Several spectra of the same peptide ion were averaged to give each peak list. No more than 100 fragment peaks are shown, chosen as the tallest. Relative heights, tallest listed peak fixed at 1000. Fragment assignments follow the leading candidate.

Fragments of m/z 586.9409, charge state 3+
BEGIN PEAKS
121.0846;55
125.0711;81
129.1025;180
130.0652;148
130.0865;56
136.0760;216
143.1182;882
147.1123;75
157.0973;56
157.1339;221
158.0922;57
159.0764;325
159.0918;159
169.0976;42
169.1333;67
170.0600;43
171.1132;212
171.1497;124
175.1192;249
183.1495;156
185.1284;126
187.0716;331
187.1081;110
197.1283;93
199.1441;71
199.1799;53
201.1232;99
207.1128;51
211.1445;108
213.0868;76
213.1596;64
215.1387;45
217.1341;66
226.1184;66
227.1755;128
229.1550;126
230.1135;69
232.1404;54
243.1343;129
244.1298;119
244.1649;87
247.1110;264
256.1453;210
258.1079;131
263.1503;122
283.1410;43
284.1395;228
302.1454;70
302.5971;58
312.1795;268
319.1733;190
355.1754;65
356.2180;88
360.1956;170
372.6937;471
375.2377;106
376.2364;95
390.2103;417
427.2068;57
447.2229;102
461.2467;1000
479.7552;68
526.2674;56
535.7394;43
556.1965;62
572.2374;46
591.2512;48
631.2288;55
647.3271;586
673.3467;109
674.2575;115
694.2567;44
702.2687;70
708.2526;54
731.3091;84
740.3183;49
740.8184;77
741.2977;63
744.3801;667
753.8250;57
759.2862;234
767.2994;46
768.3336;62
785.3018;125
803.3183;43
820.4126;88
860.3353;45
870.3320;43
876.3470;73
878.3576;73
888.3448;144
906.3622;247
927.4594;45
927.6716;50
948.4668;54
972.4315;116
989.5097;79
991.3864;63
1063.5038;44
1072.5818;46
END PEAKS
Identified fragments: y1 +R = 175.12; y2 +G = 232.14; y3 +S = 319.17; y4 +A = 390.21; y5 +A = 461.25; y6 +W = 647.33; y7 +P = 744.38; y7 2+ = 372.69; b2 +GI = 171.11; y1-NH3 = 158.09; y3-NH3 = 302.15; a2 = 143.12; internal AAS = 230.11; internal PWA = 355.18; imm(Y) = 136.08; imm(W) = 159.09
Leading candidate: GISY(no2)ETATFPWAASGR
Assignment confidence: 0.99
Matched intensity: 39% | Source protein: Dihydrolipoyl dehydrogenase (lpdA, P0A9P0)

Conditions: The sample originates from Escherichia coli. Fragmentation was done with HCD.